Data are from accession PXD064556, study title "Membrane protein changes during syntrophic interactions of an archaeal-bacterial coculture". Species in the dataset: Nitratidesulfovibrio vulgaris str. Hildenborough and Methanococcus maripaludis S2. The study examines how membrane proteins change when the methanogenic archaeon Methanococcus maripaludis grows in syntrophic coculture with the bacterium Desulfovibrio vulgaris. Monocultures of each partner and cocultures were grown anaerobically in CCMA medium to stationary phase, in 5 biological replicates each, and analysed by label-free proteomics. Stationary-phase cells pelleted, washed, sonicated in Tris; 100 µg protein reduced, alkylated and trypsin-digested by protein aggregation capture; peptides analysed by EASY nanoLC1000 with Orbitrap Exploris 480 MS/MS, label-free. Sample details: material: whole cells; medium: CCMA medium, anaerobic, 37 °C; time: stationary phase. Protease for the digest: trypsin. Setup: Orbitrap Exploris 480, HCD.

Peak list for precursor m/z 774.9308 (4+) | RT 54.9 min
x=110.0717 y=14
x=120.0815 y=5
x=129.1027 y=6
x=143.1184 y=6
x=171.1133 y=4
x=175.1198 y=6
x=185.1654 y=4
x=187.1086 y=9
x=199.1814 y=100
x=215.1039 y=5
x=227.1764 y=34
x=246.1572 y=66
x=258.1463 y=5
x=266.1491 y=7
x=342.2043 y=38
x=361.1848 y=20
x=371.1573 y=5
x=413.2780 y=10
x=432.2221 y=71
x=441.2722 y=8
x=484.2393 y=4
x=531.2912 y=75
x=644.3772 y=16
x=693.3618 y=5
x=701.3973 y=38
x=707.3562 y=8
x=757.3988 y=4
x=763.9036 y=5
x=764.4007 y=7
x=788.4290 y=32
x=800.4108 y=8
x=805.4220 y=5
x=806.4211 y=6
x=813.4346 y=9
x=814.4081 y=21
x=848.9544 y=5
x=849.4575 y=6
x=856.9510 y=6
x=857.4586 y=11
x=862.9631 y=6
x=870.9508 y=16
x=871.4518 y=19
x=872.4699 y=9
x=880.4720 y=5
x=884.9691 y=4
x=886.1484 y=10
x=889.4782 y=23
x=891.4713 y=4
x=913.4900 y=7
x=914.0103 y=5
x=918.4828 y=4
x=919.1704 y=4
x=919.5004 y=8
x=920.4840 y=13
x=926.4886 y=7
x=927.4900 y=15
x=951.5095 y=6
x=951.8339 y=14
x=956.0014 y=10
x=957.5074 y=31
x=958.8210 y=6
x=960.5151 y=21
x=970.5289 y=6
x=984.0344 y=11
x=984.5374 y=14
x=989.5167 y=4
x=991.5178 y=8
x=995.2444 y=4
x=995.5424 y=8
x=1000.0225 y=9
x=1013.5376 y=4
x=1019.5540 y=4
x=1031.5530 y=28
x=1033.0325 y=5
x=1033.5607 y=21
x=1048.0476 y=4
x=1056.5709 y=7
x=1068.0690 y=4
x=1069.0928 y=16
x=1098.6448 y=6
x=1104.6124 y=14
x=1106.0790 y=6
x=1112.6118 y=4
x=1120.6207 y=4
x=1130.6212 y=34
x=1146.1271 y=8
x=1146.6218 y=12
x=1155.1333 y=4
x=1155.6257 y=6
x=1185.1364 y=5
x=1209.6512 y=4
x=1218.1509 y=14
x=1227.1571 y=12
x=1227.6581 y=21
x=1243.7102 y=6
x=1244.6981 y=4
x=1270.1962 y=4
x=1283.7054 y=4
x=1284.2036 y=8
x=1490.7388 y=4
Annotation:
175.1198,y1
246.1572,y2
361.1848,y3
432.2221,y4
531.2912,y5
266.1491,y5++
644.3772,y6
701.3973,y7
788.4290,y8
889.4782,y9
960.5151,y10
1031.5530,y11
1130.6212,y12
1243.7102,y13
926.4886,y18++
1000.0225,y19++
1056.5709,y20++
1120.6207,y21++
1185.1364,y22++
886.1484,y25+++
919.1704,y26+++
957.5074,y27+++
227.1764,b2
342.2043,b3
441.2722,b4
857.4586,b8
1098.6448,b10
927.4900,b16++
984.0344,b17++
1033.5607,b18++
1069.0928,b19++
1104.6124,b20++
1155.1333,b21++
1227.1571,b23++
1283.7054,b24++
1013.5376,y11-H2O
1112.6118,y12-H2O
1048.0476,y20-NH3++
918.4828,b16-H2O++
1146.1271,b21-H2O++
1146.6218,b21-NH3++
1218.1509,b23-H2O++
199.1814,a2
413.2780,a4
143.1184,int(VA-CO)
171.1133,int(VA)
187.1086,int(VS)
215.1039,int(DV)
258.1463,int(EK)
110.0717,imm H
120.0815,imm F
919.5004,y26+++ M+1
984.5374,b17++ M+1
1155.6257,b21++ M+1
1227.6581,b23++ M+1
1284.2036,b24++ M+1
Candidates:
* LIDVSSIEKIFQIDDHIVAATSGLVADAR, probability 90%
PTMs: none | Chemical formula: C137H226N36O45 | Calculated mass: 3095.6503 Da | Order not shown by the fragments: S5-I7, Q12-H16